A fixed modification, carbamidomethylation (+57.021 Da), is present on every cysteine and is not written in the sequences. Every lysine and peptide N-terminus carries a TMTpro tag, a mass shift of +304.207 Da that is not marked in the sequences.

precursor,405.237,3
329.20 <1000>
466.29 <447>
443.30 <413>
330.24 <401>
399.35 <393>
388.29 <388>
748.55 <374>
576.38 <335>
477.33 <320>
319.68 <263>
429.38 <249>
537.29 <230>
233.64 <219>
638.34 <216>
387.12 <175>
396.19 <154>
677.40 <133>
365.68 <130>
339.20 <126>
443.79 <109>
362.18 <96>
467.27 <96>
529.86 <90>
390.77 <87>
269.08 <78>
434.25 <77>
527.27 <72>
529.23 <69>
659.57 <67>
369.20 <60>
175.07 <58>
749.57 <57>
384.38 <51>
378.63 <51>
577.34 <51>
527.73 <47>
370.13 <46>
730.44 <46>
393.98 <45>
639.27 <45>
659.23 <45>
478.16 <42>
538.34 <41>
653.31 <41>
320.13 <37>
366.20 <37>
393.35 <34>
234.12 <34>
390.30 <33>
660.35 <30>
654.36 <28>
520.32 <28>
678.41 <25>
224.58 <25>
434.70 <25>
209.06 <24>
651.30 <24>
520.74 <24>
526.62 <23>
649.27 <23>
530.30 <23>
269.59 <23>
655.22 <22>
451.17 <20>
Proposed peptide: TAVTAHPGR (0.99)
Modifications: only the fixed ones
Intensity explained: 65%
Bonds covered: 6 of 8
Neutral mass: 1212.689 Da
Residues whose order the peaks leave open: T1-A2, P7-G8
Explained peaks:
329.20 <1000> [y(3)]
466.29 <447> [y(4)]
443.30 <413> [b(6)++]
330.24 <401> [?]
399.35 <393> [precursor-H2O+++]
388.29 <388> [?]
748.55 <374> [b(5)]
576.38 <335> [b(3)]
477.33 <320> [b(2)]
319.68 <263> [y(6)++]
429.38 <249> [?]
537.29 <230> [y(5)]
233.64 <219> [y(4)++]
638.34 <216> [y(6)]
387.12 <175> [?]
396.19 <154> [y(8)-NH3++ or y(8)-H2O++]
677.40 <133> [b(4)]
365.68 <130> [b(5)-H2O++]
339.20 <126> [b(4)++]
443.79 <109> [?]
362.18 <96> [?]
467.27 <96> [y(4) iso1]
529.86 <90> [?]
390.77 <87> [?]
269.08 <78> [?]
434.25 <77> [?]
527.27 <72> [?]
529.23 <69> [?]
659.57 <67> [?]
369.20 <60> [y(7)++]
175.07 <58> [y(1)]
749.57 <57> [b(5) iso1]
384.38 <51> [?]
378.63 <51> [?]
577.34 <51> [b(3) iso1]
527.73 <47> [?]
370.13 <46> [?]
730.44 <46> [b(5)-H2O]
393.98 <45> [?]
639.27 <45> [y(6) iso1]
659.23 <45> [?]
478.16 <42> [b(2) iso1]
538.34 <41> [y(5) iso1]
653.31 <41> [?]
320.13 <37> [?]
366.20 <37> [?]
393.35 <34> [?]
234.12 <34> [?]
390.30 <33> [?]
660.35 <30> [?]
654.36 <28> [?]
520.32 <28> [?]
678.41 <25> [b(4) iso1]
224.58 <25> [?]
434.70 <25> [?]
209.06 <24> [?]
651.30 <24> [?]
520.74 <24> [?]
526.62 <23> [?]
649.27 <23> [?]
530.30 <23> [?]
269.59 <23> [?]
655.22 <22> [?]
451.17 <20> [?]

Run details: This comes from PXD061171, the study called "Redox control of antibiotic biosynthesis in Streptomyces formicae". The sample originates from Streptomyces formicae. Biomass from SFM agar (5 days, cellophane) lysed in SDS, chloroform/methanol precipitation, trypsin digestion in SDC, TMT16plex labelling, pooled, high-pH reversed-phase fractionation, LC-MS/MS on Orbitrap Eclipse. Conditions of this sample: material: whole-cell biomass; medium: SFM agar; time: 5 days growth. Proteins were cut into peptides with trypsin. Note that the data were acquired on Orbitrap Eclipse with CID fragmentation. Low-resolution MS/MS; allow 0.5 m/z on fragment masses.